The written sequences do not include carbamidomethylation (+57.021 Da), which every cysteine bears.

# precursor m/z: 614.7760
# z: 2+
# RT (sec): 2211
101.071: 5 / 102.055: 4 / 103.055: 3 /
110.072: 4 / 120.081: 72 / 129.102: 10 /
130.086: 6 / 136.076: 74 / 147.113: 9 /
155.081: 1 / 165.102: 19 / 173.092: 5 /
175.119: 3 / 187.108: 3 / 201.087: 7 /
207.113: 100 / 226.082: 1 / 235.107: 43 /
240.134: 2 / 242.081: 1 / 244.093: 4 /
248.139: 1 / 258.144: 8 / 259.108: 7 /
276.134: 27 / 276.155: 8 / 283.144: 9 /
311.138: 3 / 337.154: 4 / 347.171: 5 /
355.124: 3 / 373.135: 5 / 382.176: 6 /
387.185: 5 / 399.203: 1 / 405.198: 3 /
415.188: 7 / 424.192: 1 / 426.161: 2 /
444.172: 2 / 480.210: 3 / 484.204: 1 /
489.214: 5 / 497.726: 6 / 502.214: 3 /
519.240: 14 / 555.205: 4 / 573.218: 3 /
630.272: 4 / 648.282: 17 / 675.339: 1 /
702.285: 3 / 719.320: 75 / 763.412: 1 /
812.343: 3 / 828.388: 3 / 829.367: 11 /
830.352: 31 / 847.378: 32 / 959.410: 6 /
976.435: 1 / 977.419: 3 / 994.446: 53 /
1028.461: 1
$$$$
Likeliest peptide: AYFQAENEEK
Estimated confidence: 99%
Alternative assignments: none found
Elemental formula: C54H77N13O20
Calculated mass: 1227.5408 Da
Explained intensity: 90%
Bond coverage: 8 of 9
Source protein: Serine protease inhibitor Kazal-type 5 (SPINK5, Q9NQ38)
Protein's organism: Homo sapiens
Neutral mass: 1227.537 Da
Matched peaks: 101.07 is Q immonium, 102.06 is E immonium, 120.08 is F immonium, 129.10 is y1-H2O, 130.09 is y1-NH3, 136.08 is Y immonium, 147.11 is y1, 173.09 is int. AE-CO, 201.09 is int. AE, 207.11 is a2, 226.08 is int. EN-H2O, 235.11 is b2, 244.09 is int. EN, 248.14 is int. FQ-CO, 258.14 is y2-H2O, 276.13 is int. FQ, 276.16 is y2, 283.14 is int. YF-CO, 311.14 is int. YF, 347.17 is int. FQA, 355.12 is int. ENE-H2O, 373.14 is int. ENE, 382.18 is b3, 387.19 is y3-H2O, 405.20 is y3, 415.19 is y7-H2O 2+, 424.19 is y7 2+, 444.17 is int. AENE, 489.21 is y8-NH3 2+, 497.73 is y8 2+, 502.21 is y4-NH3, 519.24 is y4, 630.27 is y5-H2O, 648.28 is y5, 719.32 is y6, 829.37 is y7-H2O, 830.35 is y7-NH3, 847.38 is y7, 976.44 is y8-H2O, 977.42 is y8-NH3, 994.45 is y8

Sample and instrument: Sample origin: Homo sapiens. The sample: material: saliva; clinical group: healthy; fraction: 7. Fragmentation was done with HCD.